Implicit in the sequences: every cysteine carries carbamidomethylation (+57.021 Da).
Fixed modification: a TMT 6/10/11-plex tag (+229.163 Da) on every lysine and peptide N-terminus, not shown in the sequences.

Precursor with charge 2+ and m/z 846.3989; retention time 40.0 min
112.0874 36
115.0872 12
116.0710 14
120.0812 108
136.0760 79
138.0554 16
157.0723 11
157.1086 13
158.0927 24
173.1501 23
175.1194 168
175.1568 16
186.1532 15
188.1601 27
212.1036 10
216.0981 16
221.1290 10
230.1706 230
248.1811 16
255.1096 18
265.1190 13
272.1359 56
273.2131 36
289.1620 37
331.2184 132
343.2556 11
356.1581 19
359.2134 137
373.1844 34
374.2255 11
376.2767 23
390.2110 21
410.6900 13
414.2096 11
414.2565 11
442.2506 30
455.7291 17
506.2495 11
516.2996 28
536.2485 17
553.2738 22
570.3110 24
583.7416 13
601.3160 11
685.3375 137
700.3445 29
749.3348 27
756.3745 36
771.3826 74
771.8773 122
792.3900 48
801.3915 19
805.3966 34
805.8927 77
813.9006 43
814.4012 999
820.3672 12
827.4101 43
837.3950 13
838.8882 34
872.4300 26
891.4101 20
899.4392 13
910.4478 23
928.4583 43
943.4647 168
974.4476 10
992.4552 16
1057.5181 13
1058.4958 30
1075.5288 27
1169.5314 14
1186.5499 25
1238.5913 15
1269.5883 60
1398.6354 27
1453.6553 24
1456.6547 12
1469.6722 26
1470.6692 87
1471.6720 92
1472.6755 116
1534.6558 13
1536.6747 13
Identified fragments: 175.1194 [y1]; 289.1620 [y2]; 390.2110 [y3]; 553.2738 [y4]; 700.3445 [y5]; 801.3915 [y6]; 872.4300 [y7]; 943.4647 [y8]; 1058.4958 [y9]; 1186.5499 [y10]; 359.2134 [b1]; 506.2495 [b2]; 749.3348 [b4]; 820.3672 [b5]; 891.4101 [b6]; 992.4552 [b7]; 157.1086 [y1-H2O]; 158.0927 [y1-NH3]; 272.1359 [y2-NH3]; 373.1844 [y3-NH3]; 536.2485 [y4-NH3]; 1169.5314 [y10-NH3]; 1269.5883 [y11-CH4SO]; 442.2506 [b2-CH4SO]; 570.3110 [b3-CH4SO]; 685.3375 [b4-CH4SO]; 756.3745 [b5-CH4SO]; 827.4101 [b6-CH4SO]; 928.4583 [b7-CH4SO]; 974.4476 [b7-H2O]; 1075.5288 [b8-CH4SO]; 1238.5913 [b9-CH4SO]; 331.2184 [a1]; 814.4012 [precursor-CH4SO++]; 837.3950 [precursor-H2O++]; 112.0874 [immonium R-NH3]; 120.0812 [immonium F]; 136.0760 [immonium Y]; 230.1706 [intact tag]
Interpretation: EM[+15.9949]QDAATFYTNR
Probability: 99%
Modifications: oxidation on M2
Elemental formula: C69[13C]4H111N18[15N]O25S
Error: +0.5 ppm
Matched intensity: 69%
Bonds covered: 11 of 11
From protein: Adenylyl cyclase-associated protein (CAP1, I3K7S3)
Taxon: Oreochromis niloticus
Measured neutral mass: 1690.783 Da
Stretches of unproven order: none

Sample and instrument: The sample was obtained from Oreochromis niloticus niloticus. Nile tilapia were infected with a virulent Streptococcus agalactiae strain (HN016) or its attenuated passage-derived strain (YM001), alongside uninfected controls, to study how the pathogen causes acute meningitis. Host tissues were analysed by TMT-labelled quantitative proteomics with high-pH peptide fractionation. Conditions of this sample: fraction: 5. Proteins were cut into peptides with trypsin. Measured on Q Exactive (HCD).